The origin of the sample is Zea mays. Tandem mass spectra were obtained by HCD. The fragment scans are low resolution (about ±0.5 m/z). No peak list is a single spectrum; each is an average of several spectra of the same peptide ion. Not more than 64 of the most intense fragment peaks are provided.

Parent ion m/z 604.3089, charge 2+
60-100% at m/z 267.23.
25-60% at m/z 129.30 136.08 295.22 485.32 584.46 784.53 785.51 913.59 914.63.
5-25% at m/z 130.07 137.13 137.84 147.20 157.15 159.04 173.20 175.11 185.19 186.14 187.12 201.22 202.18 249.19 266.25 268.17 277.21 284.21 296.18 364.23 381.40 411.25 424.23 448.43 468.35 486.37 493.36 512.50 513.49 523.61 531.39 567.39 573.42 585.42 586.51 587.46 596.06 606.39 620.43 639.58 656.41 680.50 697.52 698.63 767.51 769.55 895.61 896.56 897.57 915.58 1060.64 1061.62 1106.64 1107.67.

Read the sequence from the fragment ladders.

The 2+ precursor at m/z 604.3089 corresponds to a neutral mass of 1206.603 Da.

y ladder (C-terminus first), start = water + proton (19.018):
y1 147.20: +128.18 = K/Q
y2 284.21: +137.01 = H
y4 485.32: +201.11 = a gap (could be N + S, in either order)
y5 584.46: +99.14 = V
y6 697.52: +113.06 = L/I
y7 784.53: +87.01 = S
y8 913.59: +129.06 = E
y9 1060.64: +147.05 = F
The whole peptide (MH+) lies 146.97 above the last y ion, matching F

b ladder, read from the N-terminal end, beginning with a proton (1.007):
b2 295.22: +294.21 = a gap (could be F + F, or F + M(+15.99), or M + Y, or M(+15.99) + M(+15.99), in either order)
b3 424.23: +129.01 = E
b ion 1061.62: +637.39 = an unassigned stretch
From the final b ion to the whole peptide (MH+ minus water): 127.98 = K/Q

These singly charged ions give only part of the sequence: FFESLV(201.11 Da)H(K/Q). Any L could be I.

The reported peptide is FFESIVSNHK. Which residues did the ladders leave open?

- SN: calculated 201.075, observed 201.11
The peptide's calculated mass is 1206.603 Da.

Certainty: 0.99
Marked peaks:
ion	m/z
y1-H2O	129.30
y1	147.20
y2-H2O	266.25
a2	267.23
b2-H2O	277.21
y2	284.21
b2	295.22
y3-NH3	381.40
b3	424.23
y4	485.32
b4-H2O	493.36
y5-NH3	567.39
y5	584.46
b5-H2O	606.39
y6	697.52
y7-NH3	767.51
y7	784.53
y7 M+1	785.51
y8-NH3 or a8	896.56
y8	913.59
y9	1060.64
b9	1061.62